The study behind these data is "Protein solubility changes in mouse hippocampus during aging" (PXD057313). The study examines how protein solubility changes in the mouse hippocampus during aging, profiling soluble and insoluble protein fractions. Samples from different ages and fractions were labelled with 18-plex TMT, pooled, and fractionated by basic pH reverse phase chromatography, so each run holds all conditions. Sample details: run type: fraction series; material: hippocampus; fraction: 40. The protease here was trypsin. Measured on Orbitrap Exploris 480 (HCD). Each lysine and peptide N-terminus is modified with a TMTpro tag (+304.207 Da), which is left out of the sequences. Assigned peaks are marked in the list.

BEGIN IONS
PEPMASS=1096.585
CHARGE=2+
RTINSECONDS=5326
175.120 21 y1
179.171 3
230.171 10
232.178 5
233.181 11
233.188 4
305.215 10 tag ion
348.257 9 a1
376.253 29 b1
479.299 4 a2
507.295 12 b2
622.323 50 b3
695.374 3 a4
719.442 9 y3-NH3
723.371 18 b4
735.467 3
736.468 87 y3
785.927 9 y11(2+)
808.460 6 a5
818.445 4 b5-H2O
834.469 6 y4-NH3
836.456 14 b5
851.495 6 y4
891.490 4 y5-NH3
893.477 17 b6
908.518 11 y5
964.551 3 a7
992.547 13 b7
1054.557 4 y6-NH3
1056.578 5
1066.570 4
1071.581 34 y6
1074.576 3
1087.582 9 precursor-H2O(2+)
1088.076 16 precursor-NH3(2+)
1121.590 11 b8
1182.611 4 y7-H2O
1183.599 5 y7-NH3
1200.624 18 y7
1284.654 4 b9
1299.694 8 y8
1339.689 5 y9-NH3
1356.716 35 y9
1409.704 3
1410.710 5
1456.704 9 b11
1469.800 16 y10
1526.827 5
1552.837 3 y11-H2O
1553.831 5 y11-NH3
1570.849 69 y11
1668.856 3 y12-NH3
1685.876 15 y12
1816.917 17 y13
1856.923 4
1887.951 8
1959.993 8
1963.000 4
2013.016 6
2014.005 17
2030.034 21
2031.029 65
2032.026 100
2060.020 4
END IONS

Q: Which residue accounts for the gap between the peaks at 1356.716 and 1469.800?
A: The gap equals 113.084 and corresponds to leucine or isoleucine (L/I), which has a residue mass of 113.084.

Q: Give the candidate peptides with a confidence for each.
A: AMDTLGVEYGDKER (99%)